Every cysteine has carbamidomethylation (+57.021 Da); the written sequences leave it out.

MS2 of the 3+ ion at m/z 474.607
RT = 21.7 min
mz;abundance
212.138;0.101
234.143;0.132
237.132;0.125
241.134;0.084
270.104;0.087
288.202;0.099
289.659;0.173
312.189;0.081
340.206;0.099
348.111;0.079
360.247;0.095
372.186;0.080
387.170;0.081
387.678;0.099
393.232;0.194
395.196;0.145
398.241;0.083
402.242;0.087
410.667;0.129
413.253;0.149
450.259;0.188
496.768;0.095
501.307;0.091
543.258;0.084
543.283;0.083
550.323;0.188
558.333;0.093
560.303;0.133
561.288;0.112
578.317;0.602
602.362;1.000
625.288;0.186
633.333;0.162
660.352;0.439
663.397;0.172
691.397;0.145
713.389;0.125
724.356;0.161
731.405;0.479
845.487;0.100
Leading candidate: RHVGQIETAAALR, very high
PTMs: none | Elemental formula: C60H104N22O18 | Backbone bonds with an ion: 8 of 12 | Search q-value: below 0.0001 | Taxon: Caulobacter vibrioides | Neutral mass: 1420.799 Da | Stretches of unproven order: R1-V3, L12-R13
Peaks accounted for: {"288.202": "y2", "501.307": "y5", "602.362": "y6", "731.405": "y7", "393.232": "b3", "450.259": "b4", "578.317": "b5", "289.659": "b5^2", "691.397": "b6", "496.768": "b9^2", "413.253": "y4-17", "713.389": "y7-18", "560.303": "b5-18", "561.288": "b5-17", "550.323": "a5", "237.132": "internal-HV", "398.241": "internal-VGQI"}

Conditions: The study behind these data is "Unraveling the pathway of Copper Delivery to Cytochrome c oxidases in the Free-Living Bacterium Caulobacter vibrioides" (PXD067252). Sample from Caulobacter vibrioides NA1000. The sample: strain: NA1000; material: whole cells. Cleavage enzyme: trypsin. MS instrument: timsTOF Pro.